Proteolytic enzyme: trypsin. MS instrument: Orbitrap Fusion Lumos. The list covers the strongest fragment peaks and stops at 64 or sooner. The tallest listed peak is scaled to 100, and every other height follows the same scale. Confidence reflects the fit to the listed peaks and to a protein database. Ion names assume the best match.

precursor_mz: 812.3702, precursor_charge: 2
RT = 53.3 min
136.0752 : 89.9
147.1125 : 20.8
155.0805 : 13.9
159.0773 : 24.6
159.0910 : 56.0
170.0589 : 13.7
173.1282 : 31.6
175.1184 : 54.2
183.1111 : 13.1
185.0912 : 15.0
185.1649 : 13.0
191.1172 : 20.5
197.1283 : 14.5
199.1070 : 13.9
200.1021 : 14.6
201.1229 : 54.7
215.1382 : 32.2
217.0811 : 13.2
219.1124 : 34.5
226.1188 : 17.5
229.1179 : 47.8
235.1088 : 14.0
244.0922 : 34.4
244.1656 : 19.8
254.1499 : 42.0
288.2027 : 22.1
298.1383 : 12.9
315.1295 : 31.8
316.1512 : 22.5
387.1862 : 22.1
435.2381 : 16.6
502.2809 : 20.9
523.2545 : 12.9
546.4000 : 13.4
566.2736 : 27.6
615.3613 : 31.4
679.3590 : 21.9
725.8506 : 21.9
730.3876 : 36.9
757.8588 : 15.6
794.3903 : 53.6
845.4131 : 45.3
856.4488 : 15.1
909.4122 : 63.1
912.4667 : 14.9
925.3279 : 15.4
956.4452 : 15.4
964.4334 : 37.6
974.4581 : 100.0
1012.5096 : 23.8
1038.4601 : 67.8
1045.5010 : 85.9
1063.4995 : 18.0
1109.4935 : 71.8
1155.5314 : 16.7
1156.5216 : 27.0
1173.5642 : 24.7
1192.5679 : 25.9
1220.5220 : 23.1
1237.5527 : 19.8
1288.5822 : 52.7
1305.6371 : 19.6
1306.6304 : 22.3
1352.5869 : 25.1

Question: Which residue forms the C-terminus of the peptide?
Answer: Arginine, written R.

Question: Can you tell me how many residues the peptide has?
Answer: Number of residues: 14.

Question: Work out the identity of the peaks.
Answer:
175.1184 → y1
288.2027 → y2
435.2381 → y3
566.2736 → y4
679.3590 → y5
794.3903 → y6
909.4122 → y7
1038.4601 → y8
1109.4935 → y9
1237.5527 → y10
1352.5869 → y11
159.0773 → b2
387.1862 → b4
502.2809 → y4-CH4SO
615.3613 → y5-CH4SO
730.3876 → y6-CH4SO
845.4131 → y7-CH4SO
974.4581 → y8-CH4SO
1045.5010 → y9-CH4SO
1220.5220 → y10-NH3
1288.5822 → y11-CH4SO
254.1499 → b3-H2O
244.1656 → a3
298.1383 → int SLD-H2O
315.1295 → int DQA
316.1512 → int SLD

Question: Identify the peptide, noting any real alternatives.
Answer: ASLDQAEDDIMM[Oxidation]LR (90%); ASLDQAEDDIM[Oxidation]MLR (10%)
Same sequence; the site is what is uncertain.